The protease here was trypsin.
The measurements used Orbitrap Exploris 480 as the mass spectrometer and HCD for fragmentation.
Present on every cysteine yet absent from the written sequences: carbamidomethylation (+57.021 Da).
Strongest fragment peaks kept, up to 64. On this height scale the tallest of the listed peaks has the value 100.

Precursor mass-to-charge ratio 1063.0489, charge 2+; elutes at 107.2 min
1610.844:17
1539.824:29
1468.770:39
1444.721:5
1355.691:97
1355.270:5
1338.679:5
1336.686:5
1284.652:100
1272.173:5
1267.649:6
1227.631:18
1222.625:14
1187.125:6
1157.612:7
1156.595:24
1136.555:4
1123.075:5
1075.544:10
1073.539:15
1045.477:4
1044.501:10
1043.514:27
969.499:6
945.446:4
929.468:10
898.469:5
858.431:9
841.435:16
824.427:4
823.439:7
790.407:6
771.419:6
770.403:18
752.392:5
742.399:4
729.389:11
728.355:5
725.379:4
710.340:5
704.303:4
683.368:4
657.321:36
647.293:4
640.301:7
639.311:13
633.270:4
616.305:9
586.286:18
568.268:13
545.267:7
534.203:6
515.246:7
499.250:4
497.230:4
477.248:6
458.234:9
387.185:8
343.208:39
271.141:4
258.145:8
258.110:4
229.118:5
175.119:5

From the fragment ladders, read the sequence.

Given a precursor m/z of 1063.0489 and a charge of 2+, the neutral mass equals 2124.083 Da.

Here is the y series, read from the C-terminus and starting from water plus a proton (19.018):
y1 175.119: +156.101 = R
y3 343.208: +168.089 = possibly A + P (order not shown)
y4 458.234: +115.026 = D
y5 545.267: +87.033 = S
y6 616.305: +71.038 = A
y7 729.389: +113.084 = L/I
y8 858.431: +129.042 = E
y9 929.468: +71.037 = A
y10 1043.514: +114.046 = N
y11 1156.595: +113.081 = L/I
y12 1227.631: +71.036 = A
y13 1284.652: +57.021 = G
y14 1355.691: +71.039 = A
y15 1468.770: +113.079 = L/I
y16 1539.824: +71.054 = A
y17 1610.844: +71.020 = A
Interval from the last y ion to the full peptide (MH+): 514.25 = a stretch that the mass alone does not identify

We read the b series from the N-terminus, starting from a proton (1.007):
b(n) 258.145: +257.138 = possibly E + K, or R + T (order not shown)
b(n) 387.185: +129.040 = E
b(n) 515.246: +128.061 = Q
b(n) 586.286: +71.040 = A
b(n) 657.321: +71.035 = A
b(n) 770.403: +113.082 = L/I
b(n) 841.435: +71.032 = A
b(n) 898.469: +57.034 = G
b(n) 969.499: +71.030 = A

Reading, N- to C-terminus: <gap 257.138>EQAALAGALNAELASD<gap 168.089>R (unresolved stretches are given as masses). Each L may be isoleucine.

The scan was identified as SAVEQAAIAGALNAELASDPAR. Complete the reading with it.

257.138 = SAV (calculated 257.138)
168.089 = PA (calculated 168.090)
Peptide mass: 2124.081 Da (calculated).

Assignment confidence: very strong
Identified fragments:
y1	175.119
y3	343.208
y4	458.234
y5	545.267
y6	616.305
y7	729.389
y8	858.431
y9	929.468
y10	1043.514
y11	1156.595
y12	1227.631
y13	1284.652
y14	1355.691
y15	1468.770
y16	1539.824
y17	1610.844
b3	258.145
b4	387.185
b5	515.246
b6	586.286
b7	657.321
b8	770.403
b9	841.435
b10	898.469
b11	969.499
b5-H2O	497.230
b6-H2O	568.268
b7-H2O	639.311
b8-H2O	752.392
b9-H2O	823.439
VE internal	229.118
EQ internal	258.110
QAA internal	271.141
Another precursor seems to contribute: ISTSEEVAQVGTISANGDKQVGLDIAEAMQK [z=3] - y4 477.248, y7 790.407, b9 945.446, y10 1075.544